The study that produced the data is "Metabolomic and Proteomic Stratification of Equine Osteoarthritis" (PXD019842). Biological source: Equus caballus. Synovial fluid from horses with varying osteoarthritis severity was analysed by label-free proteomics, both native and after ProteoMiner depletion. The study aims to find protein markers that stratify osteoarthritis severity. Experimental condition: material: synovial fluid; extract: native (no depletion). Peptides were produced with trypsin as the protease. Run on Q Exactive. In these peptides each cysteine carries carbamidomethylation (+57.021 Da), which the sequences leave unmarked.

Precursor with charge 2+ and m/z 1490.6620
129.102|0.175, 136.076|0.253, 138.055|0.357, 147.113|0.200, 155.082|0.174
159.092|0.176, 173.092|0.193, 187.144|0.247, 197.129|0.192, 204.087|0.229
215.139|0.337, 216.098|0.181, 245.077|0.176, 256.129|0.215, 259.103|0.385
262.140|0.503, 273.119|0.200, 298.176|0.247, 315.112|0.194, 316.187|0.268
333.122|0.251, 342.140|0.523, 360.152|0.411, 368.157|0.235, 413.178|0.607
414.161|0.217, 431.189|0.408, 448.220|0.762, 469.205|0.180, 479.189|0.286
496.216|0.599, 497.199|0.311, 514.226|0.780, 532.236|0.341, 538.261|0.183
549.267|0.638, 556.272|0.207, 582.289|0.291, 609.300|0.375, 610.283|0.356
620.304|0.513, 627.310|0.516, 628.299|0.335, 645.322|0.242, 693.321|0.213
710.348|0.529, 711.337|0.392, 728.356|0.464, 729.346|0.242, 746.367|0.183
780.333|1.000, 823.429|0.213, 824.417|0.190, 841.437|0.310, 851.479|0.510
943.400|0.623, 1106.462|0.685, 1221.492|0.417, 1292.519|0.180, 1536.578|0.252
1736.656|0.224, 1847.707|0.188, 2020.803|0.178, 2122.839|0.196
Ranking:
- SGNTATLTITGVQAEDEADYYCATWDK: 0.99
Chemical formula: C127H190N32O49S
Calculated monoisotopic mass: 2979.3080 Da
Bond coverage: 17 of 26
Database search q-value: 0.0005
From protein: Immmunoglobulin lambda light chain variable region (IGL, A0A0A1E422)
Species: Equus caballus
Order not fixed by the main ion series: S1-N3, I9-T10, G11-E17
Fragment ions:
  780.333 y6
  514.226 b6-H2O
  448.220 y3
  1106.462 y8
  549.267 y4
  943.400 y7
  413.178 b5-H2O
  342.140 b4-H2O
  627.310 b7-H2O
  620.304 y5
  262.140 y2
  728.356 b8-H2O
  1221.492 y9
  360.152 b4
  431.189 b5
  259.103 b3
  532.236 b6
  215.139 internal TL
  628.299 b7-NH3
  841.437 b9-H2O
  316.187 internal TLT
  136.076 imm Y
  333.122 internal CAT
  187.144 internal TL-CO
  298.176 internal TLT-H2O
  729.346 b8-NH3
  645.322 b7
  414.161 b5-NH3
  147.113 y1
  273.119 internal GNT
  315.112 internal CAT-H2O
  173.092 internal TA
  197.129 internal TL-H2O
  1847.707 y15-NH3
  746.367 b8
  216.098 internal NT
  1292.519 y10
  2020.803 y17
  159.092 imm W
  245.077 internal ED
  129.102 y1-H2O
  155.082 internal TA-H2O